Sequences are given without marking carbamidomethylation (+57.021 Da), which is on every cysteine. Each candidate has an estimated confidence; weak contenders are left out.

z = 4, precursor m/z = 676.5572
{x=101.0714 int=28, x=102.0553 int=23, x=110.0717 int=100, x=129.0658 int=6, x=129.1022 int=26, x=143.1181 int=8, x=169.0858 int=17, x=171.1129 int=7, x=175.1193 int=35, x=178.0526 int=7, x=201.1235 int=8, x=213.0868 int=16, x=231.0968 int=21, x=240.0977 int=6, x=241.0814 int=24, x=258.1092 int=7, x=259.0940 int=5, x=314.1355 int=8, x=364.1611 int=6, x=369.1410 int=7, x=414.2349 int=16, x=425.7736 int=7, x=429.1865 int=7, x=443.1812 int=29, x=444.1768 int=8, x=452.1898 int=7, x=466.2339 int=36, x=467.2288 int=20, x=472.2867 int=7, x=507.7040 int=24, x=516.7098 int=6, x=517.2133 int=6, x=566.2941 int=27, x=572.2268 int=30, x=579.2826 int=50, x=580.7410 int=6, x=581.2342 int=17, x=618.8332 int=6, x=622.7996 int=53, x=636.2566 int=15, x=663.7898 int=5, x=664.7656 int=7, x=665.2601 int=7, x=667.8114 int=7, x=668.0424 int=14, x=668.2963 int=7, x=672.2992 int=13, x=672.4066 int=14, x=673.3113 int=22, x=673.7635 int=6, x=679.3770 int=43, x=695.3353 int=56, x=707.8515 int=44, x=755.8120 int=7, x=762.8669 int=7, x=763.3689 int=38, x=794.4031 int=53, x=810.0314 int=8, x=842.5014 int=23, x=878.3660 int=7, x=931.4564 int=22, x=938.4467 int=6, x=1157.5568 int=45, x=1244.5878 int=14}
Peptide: QEQGHHGQ[+0.9840]EEQGLSPEHVEVYER
Match confidence: 55%
Close rivals: QEQ[+0.9840]GHHGQEEQGLSPEHVEVYER (confidence 30%); Q[+0.9840]EQGHHGQEEQGLSPEHVEVYER (confidence 10%)
Protein: Protamine-2 (PRM2, P04554) | Organism: Homo sapiens | Precursor neutral mass: 2702.200 Da
Fragment ions (best match):
m/z 110.0717: Imm-H
m/z 695.3353: y5
m/z 622.7996: y10^2
m/z 794.4031: y6
m/z 579.2826: y9^2
m/z 1157.5568: y9
m/z 707.8515: y12^2
m/z 763.3689: y13-17^2
m/z 466.2339: y7^2
m/z 175.1193: y1
m/z 572.2268: b10-18^2
m/z 443.1812: b4
m/z 101.0714: a1
m/z 566.2941: y4
m/z 241.0814: b2-17
m/z 507.7040: b9-18^2
m/z 102.0553: Imm-E
m/z 931.4564: y7
m/z 231.0968: int(Q[+0.9840]E-28)
m/z 467.2288: y3
m/z 581.2342: b10^2
m/z 636.2566: b11-18^2
m/z 1244.5878: y10
m/z 672.2992: prec-17^4
m/z 314.1355: int(SPE)
m/z 143.1181: int(GL-28)
m/z 201.1235: int(LS)
m/z 665.2601: b12-17^2
m/z 664.7656: b12-18^2
m/z 452.1898: b8^2
m/z 878.3660: b16-17^2
m/z 762.8669: y13-18^2
m/z 171.1129: int(GL)
m/z 258.1092: b2
m/z 369.1410: b3-17
m/z 240.0977: b2-18
m/z 517.2133: b9^2 13C
m/z 516.7098: b9^2
m/z 364.1611: int(PEH)
m/z 673.7635: b12^2
m/z 259.0940: int(Q[+0.9840]E)

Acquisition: This one is from Homo sapiens. The sample: material: ejaculated spermatozoa. Fragmentation = HCD.